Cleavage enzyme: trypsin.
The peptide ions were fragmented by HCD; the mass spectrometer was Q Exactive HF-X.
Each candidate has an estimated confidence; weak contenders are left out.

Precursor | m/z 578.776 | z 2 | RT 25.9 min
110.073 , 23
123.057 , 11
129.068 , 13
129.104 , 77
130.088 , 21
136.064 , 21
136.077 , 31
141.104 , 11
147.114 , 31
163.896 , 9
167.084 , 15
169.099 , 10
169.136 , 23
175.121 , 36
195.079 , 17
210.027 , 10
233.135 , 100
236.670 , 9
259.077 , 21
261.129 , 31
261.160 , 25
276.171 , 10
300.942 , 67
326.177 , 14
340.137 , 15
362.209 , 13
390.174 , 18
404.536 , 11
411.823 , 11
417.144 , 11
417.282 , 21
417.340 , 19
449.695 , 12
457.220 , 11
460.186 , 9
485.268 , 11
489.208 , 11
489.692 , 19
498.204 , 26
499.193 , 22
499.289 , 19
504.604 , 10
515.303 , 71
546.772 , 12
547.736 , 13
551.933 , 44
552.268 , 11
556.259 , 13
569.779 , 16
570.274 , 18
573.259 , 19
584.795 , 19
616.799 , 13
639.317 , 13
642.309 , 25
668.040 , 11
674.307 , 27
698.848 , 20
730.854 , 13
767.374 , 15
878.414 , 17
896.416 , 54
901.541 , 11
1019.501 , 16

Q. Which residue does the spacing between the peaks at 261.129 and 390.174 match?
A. That is a gap of 129.045, so it matches glutamate (E) (residue mass 129.043).

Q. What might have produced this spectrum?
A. M(ox)IEQNYTNK
Est. probability: 0.99

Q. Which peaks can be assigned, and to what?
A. 147.114 (y1), 261.160 (y2), 362.209 (y3), 639.317 (y5), 767.374 (y6), 896.416 (y7), 261.129 (b2), 390.174 (b3), 129.104 (y1-H2O), 130.088 (y1-NH3), 878.414 (y7-H2O), 326.177 (b3-CH4SO), 233.135 (a2), 546.772 (parent-CH4SO++), 569.779 (parent-H2O++), 136.077 (imm Y)

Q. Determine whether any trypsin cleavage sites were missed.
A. No missed sites.

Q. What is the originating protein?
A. 3-oxoacyl-ACP reductase (KII88_05905, A0AB35FZH1, Leuconostoc gelidum), residues 1 to 9; it is shared, with other genes numbering 2.

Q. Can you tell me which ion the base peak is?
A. m/z 233.135 represents a2, namely the first 2 residues (MI), charge 1+, minus CO.

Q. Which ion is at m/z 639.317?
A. The ion y5 accounts for m/z 639.317: the last 5 residues (NYTNK), charge 1+.